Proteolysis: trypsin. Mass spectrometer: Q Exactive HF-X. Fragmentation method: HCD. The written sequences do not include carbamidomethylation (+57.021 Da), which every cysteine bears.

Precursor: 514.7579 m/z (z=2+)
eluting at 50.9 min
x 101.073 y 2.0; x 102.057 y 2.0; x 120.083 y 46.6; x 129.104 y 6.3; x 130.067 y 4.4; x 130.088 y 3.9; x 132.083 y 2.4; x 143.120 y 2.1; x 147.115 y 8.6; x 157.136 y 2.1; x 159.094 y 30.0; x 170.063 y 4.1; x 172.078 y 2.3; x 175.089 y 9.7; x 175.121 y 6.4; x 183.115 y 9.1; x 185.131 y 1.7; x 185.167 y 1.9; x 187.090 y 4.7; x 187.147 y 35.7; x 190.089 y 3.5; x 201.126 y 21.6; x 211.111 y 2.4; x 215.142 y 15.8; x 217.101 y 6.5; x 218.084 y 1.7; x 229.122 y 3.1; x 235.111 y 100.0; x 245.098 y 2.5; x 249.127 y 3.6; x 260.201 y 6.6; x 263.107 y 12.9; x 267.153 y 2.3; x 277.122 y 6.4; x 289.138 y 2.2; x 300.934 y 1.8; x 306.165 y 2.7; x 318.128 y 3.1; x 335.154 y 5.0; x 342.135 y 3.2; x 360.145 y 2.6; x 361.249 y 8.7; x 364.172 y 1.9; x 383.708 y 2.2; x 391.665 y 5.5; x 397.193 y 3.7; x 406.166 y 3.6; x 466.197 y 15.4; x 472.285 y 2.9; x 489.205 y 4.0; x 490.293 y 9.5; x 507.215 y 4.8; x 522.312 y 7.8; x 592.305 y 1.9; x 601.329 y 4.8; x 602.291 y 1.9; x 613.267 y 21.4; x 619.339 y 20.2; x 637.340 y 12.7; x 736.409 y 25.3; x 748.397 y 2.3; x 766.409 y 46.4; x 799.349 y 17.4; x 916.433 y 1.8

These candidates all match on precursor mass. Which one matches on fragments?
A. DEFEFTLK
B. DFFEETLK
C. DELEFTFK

Pick B, DFFEETLK. b and y ion matches: 3 for A, 8 for B and 1 for C.

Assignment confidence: 99%
Peak annotations: 102.057 Imm-E, 120.083 Imm-F, 129.104 y1-H2O, 130.088 y1-NH3, 147.115 y1, 187.147 TL-CO internal, 215.142 TL internal, 235.111 a2, 245.098 b2-H2O, 249.127 FE-CO internal, 260.201 y2, 263.107 b2, 277.122 FE internal, 342.135 EET-H2O internal, 360.145 EET internal, 361.249 y3, 383.708 y6 2+, 406.166 FEE internal, 472.285 y4-H2O, 490.293 y4, 507.215 FEET internal, 601.329 y5-H2O, 619.339 y5, 748.397 y6-H2O, 766.409 y6